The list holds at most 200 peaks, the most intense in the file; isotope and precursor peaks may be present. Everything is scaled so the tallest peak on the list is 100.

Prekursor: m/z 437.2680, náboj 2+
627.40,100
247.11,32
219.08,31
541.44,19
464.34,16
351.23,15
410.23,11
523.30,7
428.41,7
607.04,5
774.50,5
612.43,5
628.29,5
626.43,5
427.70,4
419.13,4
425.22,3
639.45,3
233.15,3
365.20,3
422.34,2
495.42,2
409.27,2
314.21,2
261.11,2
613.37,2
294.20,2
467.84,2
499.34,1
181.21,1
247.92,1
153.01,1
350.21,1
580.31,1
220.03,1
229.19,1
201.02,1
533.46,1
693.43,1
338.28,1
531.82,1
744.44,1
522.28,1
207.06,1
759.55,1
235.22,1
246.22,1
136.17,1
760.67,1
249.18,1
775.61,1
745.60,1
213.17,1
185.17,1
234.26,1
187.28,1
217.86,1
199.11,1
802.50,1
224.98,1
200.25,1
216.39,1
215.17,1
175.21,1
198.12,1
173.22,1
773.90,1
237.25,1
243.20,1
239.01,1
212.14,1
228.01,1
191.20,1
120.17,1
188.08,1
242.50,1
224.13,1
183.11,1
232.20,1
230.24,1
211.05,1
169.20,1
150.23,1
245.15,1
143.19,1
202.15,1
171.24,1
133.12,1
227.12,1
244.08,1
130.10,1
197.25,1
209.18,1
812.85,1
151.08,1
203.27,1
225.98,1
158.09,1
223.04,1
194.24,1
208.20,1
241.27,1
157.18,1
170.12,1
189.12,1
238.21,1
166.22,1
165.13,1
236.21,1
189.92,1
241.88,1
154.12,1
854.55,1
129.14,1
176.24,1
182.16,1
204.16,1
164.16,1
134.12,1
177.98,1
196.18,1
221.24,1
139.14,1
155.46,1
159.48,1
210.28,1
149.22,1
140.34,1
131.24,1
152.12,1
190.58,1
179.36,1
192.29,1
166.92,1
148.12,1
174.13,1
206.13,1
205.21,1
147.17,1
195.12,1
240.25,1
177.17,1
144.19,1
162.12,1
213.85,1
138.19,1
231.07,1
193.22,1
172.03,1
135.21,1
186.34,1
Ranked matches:
1. VFYIGLR(+6.02), probability 99%
Chemical formula: C37[13C]6H66N10O9 | Calculated mass: 872.5216 Da | Precursor mass error: -0.1 ppm | Intensity explained: 70% | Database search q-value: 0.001 | Neutral mass: 872.521 Da | Stretches of unproven order: L6-R7
Annotated peaks: 219.08 -> a2, 247.11 -> b2, 294.20 -> y2, 314.21 -> y5++, 351.23 -> y3, 410.23 -> b3, 428.41 -> parent-H2O++, 464.34 -> y4, 523.30 -> b4, 627.40 -> y5, 628.29 -> y5 isotope, 774.50 -> y6, 775.61 -> y6 isotope

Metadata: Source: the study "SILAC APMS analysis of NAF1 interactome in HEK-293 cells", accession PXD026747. Material from Homo sapiens was analysed. SILAC (light/medium/heavy) GFP-Trap IP, SDS-PAGE, ten gel slices, in-gel trypsin digestion, nanoLC on LTQ Orbitrap Elite, CID in ion trap. Conditions of this sample: strain: Flp-In T-REx 293; material: cells; time: 3 h induction. Peptides were produced with trypsin as the protease. The peptides were measured on LTQ Orbitrap Elite. Fragment masses are of low resolution, good to about 0.5 m/z.